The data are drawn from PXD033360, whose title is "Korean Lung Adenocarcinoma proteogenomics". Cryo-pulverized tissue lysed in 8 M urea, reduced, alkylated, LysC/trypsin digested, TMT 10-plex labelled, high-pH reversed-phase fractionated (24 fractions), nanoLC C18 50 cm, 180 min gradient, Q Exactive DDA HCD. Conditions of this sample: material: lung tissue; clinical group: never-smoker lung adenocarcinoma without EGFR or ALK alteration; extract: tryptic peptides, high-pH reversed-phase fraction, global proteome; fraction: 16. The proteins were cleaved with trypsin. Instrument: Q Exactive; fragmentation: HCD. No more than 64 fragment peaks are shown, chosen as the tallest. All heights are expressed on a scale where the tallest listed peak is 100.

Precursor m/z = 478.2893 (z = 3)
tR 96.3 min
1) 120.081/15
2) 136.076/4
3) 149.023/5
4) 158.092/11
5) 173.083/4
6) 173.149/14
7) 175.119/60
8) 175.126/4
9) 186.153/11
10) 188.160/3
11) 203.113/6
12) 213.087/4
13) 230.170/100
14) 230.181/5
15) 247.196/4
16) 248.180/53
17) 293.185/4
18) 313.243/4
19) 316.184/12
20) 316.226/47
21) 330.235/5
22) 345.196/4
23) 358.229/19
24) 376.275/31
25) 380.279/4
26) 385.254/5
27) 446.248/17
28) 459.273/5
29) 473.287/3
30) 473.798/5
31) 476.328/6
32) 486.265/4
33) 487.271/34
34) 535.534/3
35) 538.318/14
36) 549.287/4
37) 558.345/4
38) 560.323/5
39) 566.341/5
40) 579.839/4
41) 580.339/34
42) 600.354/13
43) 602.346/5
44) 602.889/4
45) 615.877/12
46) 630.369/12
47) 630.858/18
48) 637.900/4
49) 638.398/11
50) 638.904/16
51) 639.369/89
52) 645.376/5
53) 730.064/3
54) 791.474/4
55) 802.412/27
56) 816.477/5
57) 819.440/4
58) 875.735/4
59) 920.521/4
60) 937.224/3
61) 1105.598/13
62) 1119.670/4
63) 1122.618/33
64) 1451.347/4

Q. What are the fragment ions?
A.
158.092: y1-NH3
175.119: y1
230.170: tag ion
316.226: y3^2
330.235: a1
358.229: b1
459.273: a2
473.798: y6^2
487.271: b2
538.318: y7^2
560.323: SDK[+229.1629] internal
580.339: b6^2
600.354: b3
802.412: b5
816.477: y5-NH3

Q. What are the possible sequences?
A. {"[+229.1629]-QELSDK[+229.1629]VR": 0.98}